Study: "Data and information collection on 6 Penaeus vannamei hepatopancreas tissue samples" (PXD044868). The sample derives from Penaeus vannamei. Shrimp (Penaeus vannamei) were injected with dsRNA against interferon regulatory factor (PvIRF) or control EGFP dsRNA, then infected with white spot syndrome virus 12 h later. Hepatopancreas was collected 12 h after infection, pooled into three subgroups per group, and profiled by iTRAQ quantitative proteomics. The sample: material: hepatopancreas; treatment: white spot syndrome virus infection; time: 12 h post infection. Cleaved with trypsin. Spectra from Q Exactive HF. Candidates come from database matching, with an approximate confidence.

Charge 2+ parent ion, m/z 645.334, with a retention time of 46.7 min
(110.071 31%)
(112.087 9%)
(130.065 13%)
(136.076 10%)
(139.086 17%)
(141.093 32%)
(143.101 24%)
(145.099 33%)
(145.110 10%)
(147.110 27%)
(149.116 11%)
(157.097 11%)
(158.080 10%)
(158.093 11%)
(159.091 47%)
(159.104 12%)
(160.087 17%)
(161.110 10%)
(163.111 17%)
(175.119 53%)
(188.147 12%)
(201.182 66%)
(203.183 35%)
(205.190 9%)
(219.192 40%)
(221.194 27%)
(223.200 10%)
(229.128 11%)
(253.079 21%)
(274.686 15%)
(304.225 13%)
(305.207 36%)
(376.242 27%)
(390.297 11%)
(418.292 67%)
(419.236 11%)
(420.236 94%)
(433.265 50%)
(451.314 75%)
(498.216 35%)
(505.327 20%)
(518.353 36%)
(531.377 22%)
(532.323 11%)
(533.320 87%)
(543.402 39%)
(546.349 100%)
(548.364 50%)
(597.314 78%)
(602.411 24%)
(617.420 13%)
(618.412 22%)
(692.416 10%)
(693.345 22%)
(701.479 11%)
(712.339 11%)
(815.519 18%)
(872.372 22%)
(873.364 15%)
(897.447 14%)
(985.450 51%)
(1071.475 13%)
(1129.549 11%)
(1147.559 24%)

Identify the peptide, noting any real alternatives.
(+304.21)-LC(+57.02)DFGFAR (firm)

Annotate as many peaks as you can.
175.119 y1, 597.314 y5, 712.339 y6, 872.372 y7, 418.292 b1, 693.345 b3, 897.447 b5, 158.093 y1-NH3, 229.128 y2-NH3, 390.297 a1, 112.087 imm. R-NH3

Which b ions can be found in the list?
b1, b3 and b5.

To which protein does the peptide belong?
Putative serine/threonine-protein kinase D3 isoform X2 (C7M84_006025, A0A3R7SUA9), residues 457 to 464 (shared; other genes: 1).